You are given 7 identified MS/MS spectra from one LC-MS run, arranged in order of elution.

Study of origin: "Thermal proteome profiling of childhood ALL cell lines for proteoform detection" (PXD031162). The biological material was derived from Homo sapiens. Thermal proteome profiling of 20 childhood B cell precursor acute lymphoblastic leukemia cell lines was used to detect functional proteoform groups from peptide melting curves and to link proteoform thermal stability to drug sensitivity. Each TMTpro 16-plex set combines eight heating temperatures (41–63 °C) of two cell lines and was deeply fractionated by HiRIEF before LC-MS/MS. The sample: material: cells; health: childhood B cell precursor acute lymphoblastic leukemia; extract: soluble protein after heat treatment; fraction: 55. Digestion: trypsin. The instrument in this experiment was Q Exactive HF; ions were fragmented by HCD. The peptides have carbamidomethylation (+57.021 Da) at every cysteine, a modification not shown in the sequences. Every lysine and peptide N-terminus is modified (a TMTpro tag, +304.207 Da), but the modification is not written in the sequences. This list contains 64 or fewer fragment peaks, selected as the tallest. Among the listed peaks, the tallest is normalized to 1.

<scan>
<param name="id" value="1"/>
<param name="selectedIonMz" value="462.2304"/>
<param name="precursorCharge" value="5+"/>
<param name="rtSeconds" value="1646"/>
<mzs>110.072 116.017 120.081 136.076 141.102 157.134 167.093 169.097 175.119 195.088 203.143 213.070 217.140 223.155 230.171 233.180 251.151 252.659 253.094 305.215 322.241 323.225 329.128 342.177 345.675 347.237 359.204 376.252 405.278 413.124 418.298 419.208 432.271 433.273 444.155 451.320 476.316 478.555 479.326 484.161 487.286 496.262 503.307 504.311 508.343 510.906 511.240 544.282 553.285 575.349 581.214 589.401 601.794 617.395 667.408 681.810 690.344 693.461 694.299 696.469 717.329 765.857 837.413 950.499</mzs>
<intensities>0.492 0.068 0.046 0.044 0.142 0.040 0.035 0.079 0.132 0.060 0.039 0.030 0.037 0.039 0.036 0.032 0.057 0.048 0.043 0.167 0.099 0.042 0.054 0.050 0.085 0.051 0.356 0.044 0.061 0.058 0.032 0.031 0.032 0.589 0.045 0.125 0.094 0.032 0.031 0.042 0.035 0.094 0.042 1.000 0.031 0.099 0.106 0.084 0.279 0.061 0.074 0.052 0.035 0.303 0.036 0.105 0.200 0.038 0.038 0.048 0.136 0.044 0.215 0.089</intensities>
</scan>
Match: QALCPACDHLFHGHPSR
Probability: 99%
Taxon: Homo sapiens
Peaks accounted for:
- 110.072: immonium H
- 120.081: immonium F
- 141.102: PA-CO internal
- 167.093: HG-CO internal
- 169.097: PA internal
- 175.119: y1
- 195.088: HG internal
- 223.155: HL-CO internal
- 251.151: HL internal
- 253.094: DH internal
- 305.215: whole tag
- 329.128: CPA internal
- 342.177: y3-NH3
- 345.675: y6^2
- 359.204: y3
- 405.278: a1
- 413.124: CDH internal
- 419.208: y7^2
- 433.273: b1
- 444.155: PACD internal
- 476.316: a2
- 478.555: y12^3
- 484.161: ACDH internal
- 487.286: b2-NH3
- 496.262: y4
- 504.311: b2
- 510.906: y13^3
- 511.240: y13^3 isotope
- 544.282: y9^2
- 553.285: y5
- 581.214: PACDH internal
- 589.401: a3
- 601.794: y10^2
- 617.395: b3
- 681.810: y11^2
- 690.344: y6
- 694.299: PACDHL internal
- 717.329: y12^2
- 765.857: y13^2
- 837.413: y7
- 950.499: y8

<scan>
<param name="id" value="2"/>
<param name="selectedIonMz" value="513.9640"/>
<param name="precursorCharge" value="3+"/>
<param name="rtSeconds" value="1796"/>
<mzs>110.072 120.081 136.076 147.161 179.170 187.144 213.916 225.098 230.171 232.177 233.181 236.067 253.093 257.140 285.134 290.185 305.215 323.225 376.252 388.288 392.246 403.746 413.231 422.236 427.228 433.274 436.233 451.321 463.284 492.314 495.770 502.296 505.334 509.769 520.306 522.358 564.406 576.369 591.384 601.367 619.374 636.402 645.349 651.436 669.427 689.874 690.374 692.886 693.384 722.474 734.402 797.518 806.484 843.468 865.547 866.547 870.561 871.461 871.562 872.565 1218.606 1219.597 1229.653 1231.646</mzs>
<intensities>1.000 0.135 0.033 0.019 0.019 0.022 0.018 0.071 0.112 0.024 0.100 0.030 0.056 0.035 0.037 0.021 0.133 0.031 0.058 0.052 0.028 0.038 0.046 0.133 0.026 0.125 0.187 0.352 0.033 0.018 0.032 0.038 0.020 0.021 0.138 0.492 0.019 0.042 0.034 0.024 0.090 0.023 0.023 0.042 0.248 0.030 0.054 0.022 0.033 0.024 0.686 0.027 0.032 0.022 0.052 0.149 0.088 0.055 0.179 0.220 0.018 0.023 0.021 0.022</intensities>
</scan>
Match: QSVDHFAK
Probability: 99%
Taxon: Homo sapiens
Peaks accounted for:
- 110.072: immonium H
- 120.081: immonium F
- 225.098: DH-CO internal
- 253.093: DH internal
- 257.140: HF-CO internal
- 285.134: HF internal
- 305.215: whole tag
- 403.746: y4^2
- 427.228: b5-H2O^2
- 433.274: b1
- 436.233: b5^2
- 451.321: y1
- 492.314: a2
- 502.296: b2-H2O
- 505.334: y2-NH3
- 509.769: b6^2
- 520.306: b2
- 522.358: y2
- 591.384: a3
- 601.367: b3-H2O
- 619.374: b3
- 669.427: y3
- 734.402: b4
- 806.484: y4
- 843.468: a5
- 871.461: b5

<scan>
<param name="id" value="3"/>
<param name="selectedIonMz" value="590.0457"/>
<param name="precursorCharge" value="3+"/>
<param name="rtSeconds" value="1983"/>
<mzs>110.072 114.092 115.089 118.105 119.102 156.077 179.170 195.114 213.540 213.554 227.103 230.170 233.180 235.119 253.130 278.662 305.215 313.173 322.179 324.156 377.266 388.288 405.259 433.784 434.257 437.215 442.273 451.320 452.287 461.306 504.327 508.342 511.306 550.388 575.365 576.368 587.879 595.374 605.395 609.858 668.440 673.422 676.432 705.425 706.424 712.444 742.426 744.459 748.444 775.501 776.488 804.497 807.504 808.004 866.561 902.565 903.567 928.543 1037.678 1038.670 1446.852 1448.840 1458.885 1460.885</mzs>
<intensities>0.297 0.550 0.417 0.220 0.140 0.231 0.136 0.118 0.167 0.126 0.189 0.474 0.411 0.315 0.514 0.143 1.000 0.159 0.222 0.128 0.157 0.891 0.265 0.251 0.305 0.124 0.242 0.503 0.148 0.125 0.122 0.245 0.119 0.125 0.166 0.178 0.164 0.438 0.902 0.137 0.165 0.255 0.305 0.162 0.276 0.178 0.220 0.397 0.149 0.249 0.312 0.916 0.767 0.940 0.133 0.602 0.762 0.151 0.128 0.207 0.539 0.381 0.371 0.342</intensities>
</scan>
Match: EKPPISGK
Probability: 90%
Taxon: Homo sapiens
Peaks accounted for:
- 305.215: whole tag
- 433.784: b2^2
- 434.257: b1
- 451.320: y1
- 508.342: y2
- 595.374: y3
- 866.561: b2
- 902.565: y6

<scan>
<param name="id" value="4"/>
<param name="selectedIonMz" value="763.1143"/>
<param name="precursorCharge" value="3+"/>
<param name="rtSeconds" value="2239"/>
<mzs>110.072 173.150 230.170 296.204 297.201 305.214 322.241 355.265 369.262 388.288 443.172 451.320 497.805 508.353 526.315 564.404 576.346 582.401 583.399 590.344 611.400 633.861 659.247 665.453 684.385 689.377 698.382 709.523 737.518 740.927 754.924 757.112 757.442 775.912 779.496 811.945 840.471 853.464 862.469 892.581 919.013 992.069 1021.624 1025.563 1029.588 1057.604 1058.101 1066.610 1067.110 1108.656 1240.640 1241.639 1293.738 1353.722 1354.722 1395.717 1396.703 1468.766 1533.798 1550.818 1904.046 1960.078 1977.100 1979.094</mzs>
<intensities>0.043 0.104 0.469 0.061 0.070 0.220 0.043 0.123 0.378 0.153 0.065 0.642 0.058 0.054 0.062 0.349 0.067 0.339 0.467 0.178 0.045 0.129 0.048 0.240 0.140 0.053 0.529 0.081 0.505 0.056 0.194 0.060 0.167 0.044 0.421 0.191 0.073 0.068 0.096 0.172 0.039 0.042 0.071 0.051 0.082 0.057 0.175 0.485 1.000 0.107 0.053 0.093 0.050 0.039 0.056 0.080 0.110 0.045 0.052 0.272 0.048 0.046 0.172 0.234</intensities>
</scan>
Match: KPCGQSEINTLK
Probability: 99%
Taxon: Homo sapiens
Peaks accounted for:
- 305.214: whole tag
- 369.262: b1^2
- 443.172: PCGQ internal
- 451.320: y1
- 497.805: b3^2
- 526.315: b4^2
- 564.404: y2
- 590.344: b5^2
- 633.861: b6^2
- 659.247: PCGQSE internal
- 665.453: y3
- 689.377: b7-H2O^2
- 698.382: b7^2
- 709.523: a1
- 737.518: b1
- 754.924: b8^2
- 757.112: precursor-H2O^3
- 757.442: precursor-NH3^3
- 775.912: y11^2
- 779.496: y4
- 811.945: b9^2
- 853.464: b10-H2O^2
- 862.469: b10^2
- 892.581: y5
- 919.013: b11^2
- 1021.624: y6
- 1108.656: y7
- 1293.738: y9
- 1533.798: y11-NH3
- 1550.818: y11

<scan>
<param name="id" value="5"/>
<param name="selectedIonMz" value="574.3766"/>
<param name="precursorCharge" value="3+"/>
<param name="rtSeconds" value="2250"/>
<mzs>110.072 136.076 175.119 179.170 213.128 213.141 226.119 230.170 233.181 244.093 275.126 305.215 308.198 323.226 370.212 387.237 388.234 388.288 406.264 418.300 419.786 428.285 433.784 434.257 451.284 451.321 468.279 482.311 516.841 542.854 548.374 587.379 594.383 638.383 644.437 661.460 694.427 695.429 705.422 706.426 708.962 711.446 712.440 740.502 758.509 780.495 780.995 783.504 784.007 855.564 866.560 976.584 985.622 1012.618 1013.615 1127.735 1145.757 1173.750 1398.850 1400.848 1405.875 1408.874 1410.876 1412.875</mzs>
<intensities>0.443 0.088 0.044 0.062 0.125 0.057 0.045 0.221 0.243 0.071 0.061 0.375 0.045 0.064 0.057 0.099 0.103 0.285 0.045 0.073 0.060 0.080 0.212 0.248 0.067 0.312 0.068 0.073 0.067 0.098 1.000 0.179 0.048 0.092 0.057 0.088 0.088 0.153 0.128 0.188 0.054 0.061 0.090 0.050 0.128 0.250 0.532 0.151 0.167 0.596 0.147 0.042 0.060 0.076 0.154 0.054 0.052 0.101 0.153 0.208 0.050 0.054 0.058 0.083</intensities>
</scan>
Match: EKPPLPK
Probability: 99%
Taxon: Homo sapiens
Peaks accounted for:
- 305.215: whole tag
- 308.198: PPL internal
- 406.264: a1
- 428.285: y5^2
- 433.784: b2^2
- 434.257: b1
- 451.321: y1
- 482.311: b3^2
- 548.374: y2
- 587.379: b5^2
- 644.437: y6^2
- 661.460: y3
- 740.502: y4-H2O
- 758.509: y4
- 855.564: y5
- 866.560: b2
- 1145.757: a5
- 1173.750: b5

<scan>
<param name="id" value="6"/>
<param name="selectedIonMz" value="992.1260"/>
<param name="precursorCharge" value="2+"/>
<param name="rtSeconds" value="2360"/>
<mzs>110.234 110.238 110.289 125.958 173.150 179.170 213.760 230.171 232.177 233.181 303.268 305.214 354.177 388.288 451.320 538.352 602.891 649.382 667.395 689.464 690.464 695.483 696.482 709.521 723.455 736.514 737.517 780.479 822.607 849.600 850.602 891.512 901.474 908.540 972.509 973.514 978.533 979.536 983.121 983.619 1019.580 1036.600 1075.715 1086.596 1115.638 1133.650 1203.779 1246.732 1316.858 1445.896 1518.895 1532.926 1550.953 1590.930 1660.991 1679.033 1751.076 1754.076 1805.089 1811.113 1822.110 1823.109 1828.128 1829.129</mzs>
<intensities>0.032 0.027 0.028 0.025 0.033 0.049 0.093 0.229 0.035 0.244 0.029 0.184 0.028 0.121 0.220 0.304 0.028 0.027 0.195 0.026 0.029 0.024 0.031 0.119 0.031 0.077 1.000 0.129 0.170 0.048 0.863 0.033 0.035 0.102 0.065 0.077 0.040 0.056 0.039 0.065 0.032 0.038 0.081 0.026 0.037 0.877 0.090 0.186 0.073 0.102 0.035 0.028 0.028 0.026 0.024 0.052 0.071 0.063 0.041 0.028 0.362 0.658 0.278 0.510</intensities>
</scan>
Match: KIPQQLESK
Probability: 99%
Taxon: Homo sapiens
Peaks accounted for:
- 305.214: whole tag
- 354.177: PQQ internal
- 451.320: y1
- 538.352: y2
- 649.382: y3-H2O
- 667.395: y3
- 709.521: a1
- 723.455: b7^2
- 737.517: b1
- 780.479: y4
- 822.607: a2
- 850.602: b2
- 891.512: y5-NH3
- 908.540: y5
- 983.121: precursor-H2O^2
- 983.619: precursor-NH3^2
- 1019.580: y6-NH3
- 1036.600: y6
- 1075.715: b4
- 1115.638: y7-H2O
- 1133.650: y7
- 1203.779: b5
- 1246.732: y8
- 1316.858: b6
- 1445.896: b7
- 1532.926: b8

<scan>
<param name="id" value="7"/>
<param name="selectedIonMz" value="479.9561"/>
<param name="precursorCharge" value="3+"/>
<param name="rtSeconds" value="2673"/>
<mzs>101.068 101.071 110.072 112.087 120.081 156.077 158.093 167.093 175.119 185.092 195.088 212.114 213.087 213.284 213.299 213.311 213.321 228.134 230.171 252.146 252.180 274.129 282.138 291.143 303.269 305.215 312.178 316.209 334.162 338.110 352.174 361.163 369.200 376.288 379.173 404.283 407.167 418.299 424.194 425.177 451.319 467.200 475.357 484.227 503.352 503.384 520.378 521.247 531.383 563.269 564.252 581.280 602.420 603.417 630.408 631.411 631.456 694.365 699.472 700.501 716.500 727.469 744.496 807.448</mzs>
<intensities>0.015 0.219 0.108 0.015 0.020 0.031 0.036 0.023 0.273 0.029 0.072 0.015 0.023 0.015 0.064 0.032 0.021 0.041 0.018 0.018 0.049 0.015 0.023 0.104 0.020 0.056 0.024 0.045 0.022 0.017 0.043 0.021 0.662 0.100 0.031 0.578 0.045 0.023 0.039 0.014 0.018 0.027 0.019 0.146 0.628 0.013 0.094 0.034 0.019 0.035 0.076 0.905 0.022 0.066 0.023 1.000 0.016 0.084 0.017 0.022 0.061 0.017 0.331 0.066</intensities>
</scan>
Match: VVQLLPDGHR
Probability: 99%
Taxon: Homo sapiens
Peaks accounted for:
- 101.071: immonium Q
- 110.072: immonium H
- 112.087: immonium R-NH3
- 158.093: y1-NH3
- 167.093: GH-CO internal
- 175.119: y1
- 185.092: PD-CO internal
- 195.088: GH internal
- 213.087: PD internal
- 228.134: VQ internal
- 282.138: y5-H2O^2
- 291.143: y5^2
- 305.215: whole tag
- 312.178: y2
- 352.174: y3-NH3
- 369.200: y3
- 376.288: a1
- 404.283: b1
- 407.167: PDGH internal
- 467.200: y4-NH3
- 475.357: a2
- 484.227: y4
- 503.352: b2
- 563.269: y5-H2O
- 564.252: y5-NH3
- 581.280: y5
- 603.417: a3
- 631.411: b3
- 694.365: y6
- 716.500: a4
- 727.469: b4-NH3
- 744.496: b4
- 807.448: y7